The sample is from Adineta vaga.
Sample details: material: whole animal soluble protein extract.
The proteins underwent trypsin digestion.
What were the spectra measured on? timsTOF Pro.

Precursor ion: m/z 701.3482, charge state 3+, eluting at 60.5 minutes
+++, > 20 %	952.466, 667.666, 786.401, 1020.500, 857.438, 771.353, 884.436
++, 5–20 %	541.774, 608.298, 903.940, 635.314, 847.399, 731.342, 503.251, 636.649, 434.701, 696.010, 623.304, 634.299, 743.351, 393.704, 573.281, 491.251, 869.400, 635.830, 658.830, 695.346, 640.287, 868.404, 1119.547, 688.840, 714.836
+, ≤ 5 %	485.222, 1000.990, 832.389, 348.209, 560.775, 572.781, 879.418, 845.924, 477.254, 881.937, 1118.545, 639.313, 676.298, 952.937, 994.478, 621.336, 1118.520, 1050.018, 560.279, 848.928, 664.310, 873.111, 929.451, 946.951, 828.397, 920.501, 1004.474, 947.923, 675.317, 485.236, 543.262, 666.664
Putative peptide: TPPLYEMHIYAPDEVQAK - secure
Mods: none
Formula: C96H144N22O29S
Monoisotopic mass: 2101.0190 Da
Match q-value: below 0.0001
Neutral mass: 2101.023 Da
Fragment assignments: y7 at 786.401, y7 2+ at 393.704, y8 +A at 857.438, y9 +Y at 1020.500, y11 2+ +HI at 635.830, y14 2+ +YEM at 847.399, y15 2+ +L at 903.940, y16 2+ +P at 952.466, y16 3+ at 635.314, y17 2+ +P at 1000.990, y17 3+ at 667.666, b7 at 832.389, b8 2+ +H at 485.222, b9 2+ +I at 541.774, b10 2+ +Y at 623.304, b11 2+ +A at 658.830, precursor-H2O 3+ at 695.346, int. PLYE at 503.251, int. PPLYEM at 731.342, int. PLYEMH at 771.353